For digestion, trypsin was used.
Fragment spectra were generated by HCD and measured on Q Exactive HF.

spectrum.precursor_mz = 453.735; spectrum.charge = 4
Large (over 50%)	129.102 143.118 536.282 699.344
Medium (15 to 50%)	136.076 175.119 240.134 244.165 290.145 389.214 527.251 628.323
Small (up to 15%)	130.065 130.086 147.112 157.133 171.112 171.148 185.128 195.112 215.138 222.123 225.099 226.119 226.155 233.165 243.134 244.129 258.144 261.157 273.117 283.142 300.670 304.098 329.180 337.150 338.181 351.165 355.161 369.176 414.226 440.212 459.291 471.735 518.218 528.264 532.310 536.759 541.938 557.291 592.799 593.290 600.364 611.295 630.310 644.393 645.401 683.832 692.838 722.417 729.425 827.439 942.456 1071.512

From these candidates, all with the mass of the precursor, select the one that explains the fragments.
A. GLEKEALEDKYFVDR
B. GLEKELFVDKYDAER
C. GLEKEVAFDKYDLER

Final answer: A, GLEKEALEDKYFVDR. How many b and y ions does each candidate match? 15 for A, 5 for B and 5 for C.

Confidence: very high
Identified fragments: y1 at 175.12; y2 at 290.15; y3 at 389.21; y3 2+ at 195.11; y4 at 536.28; y5 at 699.34; y6 at 827.44; y6 2+ at 414.23; y7 2+ at 471.74; y8 at 1071.51; y9 2+ at 592.80; y11 2+ at 692.84; b2 at 171.11; b5 at 557.29; b6 at 628.32; y2-NH3 at 273.12; y8-H2O 2+ at 527.25; y11-H2O 2+ at 683.83; b11-NH3 2+ at 630.31; a2 at 143.12; internal AL-CO at 157.13; internal AL at 185.13; internal LE-CO at 215.14; internal EK-H2O at 240.13; internal LE at 243.13; internal DK at 244.13; internal EK at 258.14; internal KEA at 329.18; imm Y at 136.08